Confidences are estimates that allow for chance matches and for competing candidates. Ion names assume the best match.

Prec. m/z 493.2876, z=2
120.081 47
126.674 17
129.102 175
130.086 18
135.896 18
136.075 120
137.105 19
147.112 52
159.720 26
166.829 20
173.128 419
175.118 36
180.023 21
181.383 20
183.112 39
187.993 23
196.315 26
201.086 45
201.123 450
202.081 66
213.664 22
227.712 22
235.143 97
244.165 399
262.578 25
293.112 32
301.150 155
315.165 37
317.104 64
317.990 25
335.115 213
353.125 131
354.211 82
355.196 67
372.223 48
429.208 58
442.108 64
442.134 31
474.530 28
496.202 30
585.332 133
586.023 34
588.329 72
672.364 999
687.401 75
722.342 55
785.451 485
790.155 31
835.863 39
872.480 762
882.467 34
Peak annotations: 147.112 -> y1, 244.165 -> y2, 372.223 -> y3, 585.332 -> y5, 672.364 -> y6, 785.451 -> y7, 872.480 -> y8, 201.123 -> b2, 129.102 -> y1-H2O, 130.086 -> y1-NH3, 354.211 -> y3-H2O, 355.196 -> y3-NH3, 183.112 -> b2-H2O, 173.128 -> a2, 202.081 -> internal-SN, 301.150 -> internal-SNV, 315.165 -> internal-ISN, 429.208 -> internal-SNVQ
ID: LSISNVQPK
Confidence in the match: very strong, 99%
Monoisotopic mass: 984.5604 Da
Error: +0.3 ppm
Backbone bonds with an ion: 7 of 8
Observed mass: 984.561 Da
Order not shown by the fragments: N5-V6

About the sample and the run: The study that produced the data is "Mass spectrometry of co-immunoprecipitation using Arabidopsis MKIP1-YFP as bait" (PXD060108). Organism of origin: Arabidopsis thaliana. Recorded for this sample: strain: Col-0; extract: anti-YFP co-immunoprecipitate. For digestion, trypsin was used. The instrument in this experiment was Q Exactive. The peak lists were processed by MaxQuant, which moves fragments of known charge to their 1+ m/z.